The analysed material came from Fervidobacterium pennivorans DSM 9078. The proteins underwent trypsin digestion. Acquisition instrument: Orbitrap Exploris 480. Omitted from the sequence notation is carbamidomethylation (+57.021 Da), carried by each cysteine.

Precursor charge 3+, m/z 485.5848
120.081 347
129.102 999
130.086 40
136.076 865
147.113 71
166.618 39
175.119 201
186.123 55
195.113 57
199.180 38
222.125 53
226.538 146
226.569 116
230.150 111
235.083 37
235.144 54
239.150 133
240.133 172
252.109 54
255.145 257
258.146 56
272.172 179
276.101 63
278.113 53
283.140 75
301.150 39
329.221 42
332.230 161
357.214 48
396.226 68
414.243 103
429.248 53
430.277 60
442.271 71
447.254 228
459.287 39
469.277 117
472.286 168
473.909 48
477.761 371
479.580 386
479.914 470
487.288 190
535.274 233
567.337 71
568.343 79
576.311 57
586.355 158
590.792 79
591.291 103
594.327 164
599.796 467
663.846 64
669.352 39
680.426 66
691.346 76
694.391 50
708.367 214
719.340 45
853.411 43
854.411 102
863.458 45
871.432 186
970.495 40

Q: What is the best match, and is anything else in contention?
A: QKEDYYRPLSR
P(correct): 0.99
Lower-ranked matches: none close

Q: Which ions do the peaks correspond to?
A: b2-H2O²⁺ at 120.08 | immonium Y at 136.08 | y1 at 175.12 | internal KE-CO at 230.15 | b2-H2O at 239.15 | b2-NH3 at 240.13 | internal KE at 258.15 | y6²⁺ at 396.23 | y4 at 472.29 | y7²⁺ at 477.76 | p-H2O³⁺ at 479.58 | p-NH3³⁺ at 479.91 | y8²⁺ at 535.27 | y9-H2O²⁺ at 590.79 | y9-H2O²⁺ M+1 at 591.29 | y9²⁺ at 599.80 | y10²⁺ at 663.85